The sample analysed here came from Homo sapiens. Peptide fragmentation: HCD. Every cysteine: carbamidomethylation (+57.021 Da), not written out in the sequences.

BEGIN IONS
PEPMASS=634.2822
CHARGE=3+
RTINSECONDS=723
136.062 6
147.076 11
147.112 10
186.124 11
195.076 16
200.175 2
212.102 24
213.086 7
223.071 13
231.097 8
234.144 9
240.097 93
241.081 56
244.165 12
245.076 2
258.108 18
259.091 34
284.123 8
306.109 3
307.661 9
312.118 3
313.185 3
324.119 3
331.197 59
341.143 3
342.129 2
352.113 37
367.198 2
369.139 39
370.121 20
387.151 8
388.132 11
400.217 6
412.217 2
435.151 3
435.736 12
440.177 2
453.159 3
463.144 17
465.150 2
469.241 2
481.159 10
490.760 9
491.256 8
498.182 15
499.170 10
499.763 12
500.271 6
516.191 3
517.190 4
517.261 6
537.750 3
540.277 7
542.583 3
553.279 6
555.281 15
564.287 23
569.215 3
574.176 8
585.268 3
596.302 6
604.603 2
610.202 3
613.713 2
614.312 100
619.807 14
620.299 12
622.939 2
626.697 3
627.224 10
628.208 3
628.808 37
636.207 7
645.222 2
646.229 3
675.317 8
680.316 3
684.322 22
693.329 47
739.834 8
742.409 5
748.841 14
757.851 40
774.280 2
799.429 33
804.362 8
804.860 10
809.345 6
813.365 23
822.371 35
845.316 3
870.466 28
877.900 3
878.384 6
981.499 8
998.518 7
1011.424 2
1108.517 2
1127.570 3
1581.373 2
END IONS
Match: EQEEEEEQAGKPGEPSK - near certain, 99%
Modifications: none | Molecular formula: C77H121N21O35 | Calculated mass: 1899.8334 Da | Intensity explained: 75% | Bond coverage: 14 of 16 | Protein: Serrate RNA effector molecule homolog (SRRT, Q9BXP5) | Taxon: Homo sapiens | Measured neutral mass: 1899.825 Da
Peak assignments: 147.112 (y1+); 186.124 (internal GK); 231.097 (internal EE-CO); 234.144 (y2+); 240.097 (b2-H2O+); 241.081 (b2-NH3+); 258.108 (b2+); 259.091 (internal EE); 284.123 (internal PGE); 307.661 (y6++); 313.185 (y3-H2O+); 331.197 (y3+); 369.139 (b3-H2O+); 370.121 (b3-NH3+); 387.151 (b3+); 388.132 (internal EEE); 400.217 (y8++); 412.217 (internal KPGE); 435.736 (y9++); 490.760 (y10-H2O++); 491.256 (y10-NH3++); 498.182 (b4-H2O+); 499.170 (b4-NH3+); 499.763 (y10++); 516.191 (b4+); 517.261 (y5+); 555.281 (y11-H2O++); 564.287 (y11++); 596.302 (y6-H2O+); 614.312 (y6+); 619.807 (y12-H2O++); 620.299 (y12-NH3++); 627.224 (b5-H2O+); 628.208 (b5-NH3+); 628.808 (y12++); 684.322 (y13-H2O++); 693.329 (y13++); 742.409 (y7+); 748.841 (y14-H2O++); 757.851 (y14++); 774.280 (b6+); 799.429 (y8+); 813.365 (y15-H2O++); 822.371 (y15++); 870.466 (y9+); 981.499 (y10-NH3+); 998.518 (y10+); 1127.570 (y11+)